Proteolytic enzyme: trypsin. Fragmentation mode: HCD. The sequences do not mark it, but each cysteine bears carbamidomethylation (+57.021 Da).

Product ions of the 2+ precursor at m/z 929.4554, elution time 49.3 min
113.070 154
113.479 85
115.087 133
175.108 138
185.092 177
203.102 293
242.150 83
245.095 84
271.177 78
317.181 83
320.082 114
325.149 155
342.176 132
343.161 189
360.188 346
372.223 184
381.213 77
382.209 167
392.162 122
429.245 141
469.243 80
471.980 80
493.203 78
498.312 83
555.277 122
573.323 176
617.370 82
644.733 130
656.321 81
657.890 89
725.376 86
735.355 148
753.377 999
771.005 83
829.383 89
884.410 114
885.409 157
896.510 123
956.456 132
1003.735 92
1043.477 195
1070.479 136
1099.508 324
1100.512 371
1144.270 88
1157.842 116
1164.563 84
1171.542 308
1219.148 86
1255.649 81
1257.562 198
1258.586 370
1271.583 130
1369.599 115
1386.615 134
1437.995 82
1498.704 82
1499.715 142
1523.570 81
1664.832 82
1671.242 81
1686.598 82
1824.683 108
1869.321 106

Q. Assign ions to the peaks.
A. a2 (175.108), b2-H2O (185.092), b2 (203.102), b3-H2O (342.176), b3-NH3 (343.161), b3 (360.188), int. TR(cit)L (372.223), y3 (381.213), y5 (555.277), y6 (656.321), y7 (753.377), y8 (884.410), y11 (1099.508), y11 13C (1100.512)

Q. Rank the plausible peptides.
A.
- TTR(cit)LQSAGSAMPTSSSFK (0.99)

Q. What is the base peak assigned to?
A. m/z 753.377 = y7; the last 7 residues (PTSSSFK), charge 1+.